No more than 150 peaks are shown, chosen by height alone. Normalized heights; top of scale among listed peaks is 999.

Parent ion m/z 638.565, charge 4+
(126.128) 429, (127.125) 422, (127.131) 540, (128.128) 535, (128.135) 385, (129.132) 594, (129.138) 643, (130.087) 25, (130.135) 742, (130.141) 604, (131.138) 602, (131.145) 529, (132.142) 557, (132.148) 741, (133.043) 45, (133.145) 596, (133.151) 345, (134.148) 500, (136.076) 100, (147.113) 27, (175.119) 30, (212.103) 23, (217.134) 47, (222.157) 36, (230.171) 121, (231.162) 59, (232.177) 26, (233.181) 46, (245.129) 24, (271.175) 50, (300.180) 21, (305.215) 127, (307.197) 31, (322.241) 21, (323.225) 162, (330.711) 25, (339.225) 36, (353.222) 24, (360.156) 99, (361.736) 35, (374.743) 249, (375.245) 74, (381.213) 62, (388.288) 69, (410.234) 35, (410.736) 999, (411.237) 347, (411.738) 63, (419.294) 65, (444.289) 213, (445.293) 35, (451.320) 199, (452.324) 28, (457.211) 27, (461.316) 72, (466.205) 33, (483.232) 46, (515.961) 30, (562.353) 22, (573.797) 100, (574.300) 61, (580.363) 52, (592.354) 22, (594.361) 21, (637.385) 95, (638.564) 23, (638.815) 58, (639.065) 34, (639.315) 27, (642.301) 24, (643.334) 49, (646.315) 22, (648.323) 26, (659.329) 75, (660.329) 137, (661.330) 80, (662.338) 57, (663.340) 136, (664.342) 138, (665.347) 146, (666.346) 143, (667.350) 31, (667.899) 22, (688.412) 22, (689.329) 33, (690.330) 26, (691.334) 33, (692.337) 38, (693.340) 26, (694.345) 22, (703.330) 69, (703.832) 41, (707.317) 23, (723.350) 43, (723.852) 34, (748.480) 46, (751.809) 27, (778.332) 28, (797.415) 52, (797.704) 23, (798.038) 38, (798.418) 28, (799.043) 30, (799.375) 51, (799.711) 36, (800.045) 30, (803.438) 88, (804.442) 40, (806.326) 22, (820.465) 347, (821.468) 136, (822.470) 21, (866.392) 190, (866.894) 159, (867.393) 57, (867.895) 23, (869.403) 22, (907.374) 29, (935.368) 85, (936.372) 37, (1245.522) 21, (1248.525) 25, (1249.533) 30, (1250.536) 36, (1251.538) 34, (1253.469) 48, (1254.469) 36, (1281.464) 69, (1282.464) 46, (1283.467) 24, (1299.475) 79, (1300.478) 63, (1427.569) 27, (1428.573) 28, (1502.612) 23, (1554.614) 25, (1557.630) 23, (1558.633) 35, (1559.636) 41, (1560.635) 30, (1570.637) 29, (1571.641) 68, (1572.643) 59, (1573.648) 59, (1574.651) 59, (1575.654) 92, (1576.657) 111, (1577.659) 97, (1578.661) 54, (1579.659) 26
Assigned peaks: 451.32 [y1 +K(+304.21)]; 580.36 [y2 +E]; 797.42 [y4 +C(+57.02)G]; 703.33 [y8 2+]; 866.39 [y11 2+ +PND]; 461.32 [b1 +(+304.21)-R]; 231.16 [b1 2+]; 353.22 [b3 2+ +PF]; 820.47 [b4 +D]; 410.74 [b4 2+]; 573.80 [b7 2+ +PND]; 562.35 [y2-H2O]; 271.18 [b2-NH3 2+]; 688.41 [b3-NH3]; 803.44 [b4-NH3]; 643.33 [b8-NH3 2+]; 723.35 [b9-NH3 2+]; 869.40 [b11-NH3 2+]; 638.56 [prec 4+]; 360.16 [int PFD]; 457.21 [int PFDP]; 483.23 [int PNDR]; 806.33 [int PNDRC(+57.02)Y]; 133.04 [imm(C(cam))]; 136.08 [imm(Y)]; 305.22 [cleaved tag]; 126.13 [reporter]; 127.13 [reporter]; 127.13 [reporter]; 128.13 [reporter]; 128.14 [reporter]; 129.13 [reporter]; 129.14 [reporter]; 130.14 [reporter]; 130.14 [reporter]; 131.14 [reporter]; 131.15 [reporter]; 132.14 [reporter]; 132.15 [reporter]; 133.15 [reporter]; 133.15 [reporter]; 134.15 [reporter]; 411.24 [b4 2+ isotope]; 411.74 [b4 2+ 2nd isotope]; 452.32 [y1 isotope]; 574.30 [b7 2+ isotope]; 638.82 [prec 4+ isotope]; 639.07 [prec 4+ 2nd isotope]; 639.32 [prec 4+ 3rd isotope]; 703.83 [y8 2+ isotope]; 723.85 [b9-NH3 2+ isotope]; 798.42 [y4 isotope]; 804.44 [b4-NH3 isotope]; 821.47 [b4 isotope]; 822.47 [b4 2nd isotope]; 866.89 [y11 2+ isotope]; 867.39 [y11 2+ 2nd isotope]; 867.90 [y11 2+ 3rd isotope]
Match: (+304.21)-RPFDPNDRC(+57.02)YEC(+57.02)GEK(+304.21), very high, 99%
Modified residues: a TMTpro tag on the N-terminus, carbamidomethylation on C9, carbamidomethylation on C12 and a TMTpro tag on K15; Molecular formula: C96[13C]14H169N27[15N]4O34S2; Explained intensity: 73%; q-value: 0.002; Protein match: Serine/arginine-rich splicing factor 7 (Srsf7, Q8BL97); Protein's organism: Mus musculus; Precursor neutral mass: 2550.231 Da

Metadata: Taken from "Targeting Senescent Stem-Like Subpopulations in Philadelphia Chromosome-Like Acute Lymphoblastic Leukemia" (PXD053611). Organism(s): Mus musculus. Recorded for this sample: run type: fraction series; material: leukemia cells from xenograft; health: CRLF2-rearranged Ph-like B-cell acute lymphoblastic leukemia; treatment: ruxolitinib in vivo; extract: TiO2 phosphopeptide enrichment; mixed channels: ruxolitinib 0, 3, 7, 28, 56 days in two xenograft models; fraction: 18. Cleaved with trypsin. Spectra from Q Exactive HF, fragmentation method HCD.